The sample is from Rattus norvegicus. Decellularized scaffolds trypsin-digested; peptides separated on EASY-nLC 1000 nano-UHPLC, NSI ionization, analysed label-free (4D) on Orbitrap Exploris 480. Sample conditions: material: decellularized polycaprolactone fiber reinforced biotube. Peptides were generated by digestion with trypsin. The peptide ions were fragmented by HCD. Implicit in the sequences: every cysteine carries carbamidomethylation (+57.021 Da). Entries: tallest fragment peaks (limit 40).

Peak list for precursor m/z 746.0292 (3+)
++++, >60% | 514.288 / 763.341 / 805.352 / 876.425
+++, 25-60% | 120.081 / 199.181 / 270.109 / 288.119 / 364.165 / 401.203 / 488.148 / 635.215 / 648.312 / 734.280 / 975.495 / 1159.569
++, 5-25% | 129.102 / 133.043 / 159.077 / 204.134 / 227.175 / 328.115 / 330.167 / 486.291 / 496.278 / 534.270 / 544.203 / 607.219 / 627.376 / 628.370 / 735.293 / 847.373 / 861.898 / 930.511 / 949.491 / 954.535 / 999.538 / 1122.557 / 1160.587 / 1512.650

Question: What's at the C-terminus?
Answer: K = lysine.

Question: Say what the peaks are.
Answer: 204.13 (y2); 364.17 (y3); 534.27 (y5); 648.31 (y6); 763.34 (y7); 876.43 (y8); 975.50 (y9); 1122.56 (y10); 1512.65 (y13); 805.35 (y14^2); 861.90 (y15^2); 159.08 (b2); 288.12 (b3); 401.20 (b4); 514.29 (b5); 627.38 (b6); 129.10 (y1-H2O); 270.11 (b3-H2O); 496.28 (b5-H2O); 486.29 (a5); 199.18 (internal-LL-CO); 227.18 (internal-LL); 328.12 (internal-PDD); 330.17 (internal-SEL); 488.15 (internal-PDDC); 635.22 (internal-PDDCF); 734.28 (internal-PDDCFV); 120.08 (immonium F); 133.04 (immonium C(cam))

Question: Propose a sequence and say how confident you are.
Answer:
1) ASELLIPDDCFVLDNGLCGK (confidence 99%)

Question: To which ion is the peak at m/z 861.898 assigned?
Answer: The peak at m/z 861.898 comes from y15^2, that is, the last 15 residues (IPDDCFVLDNGLCGK), charge 2+.

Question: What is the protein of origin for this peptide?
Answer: Macrophage-capping protein (Capg, Q6AYC4), residues 274 to 293.

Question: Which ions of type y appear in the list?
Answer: y2, y3, y5, y6, y7, y8, y9, y10, y13, y14 and y15.

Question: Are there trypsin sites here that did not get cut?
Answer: None.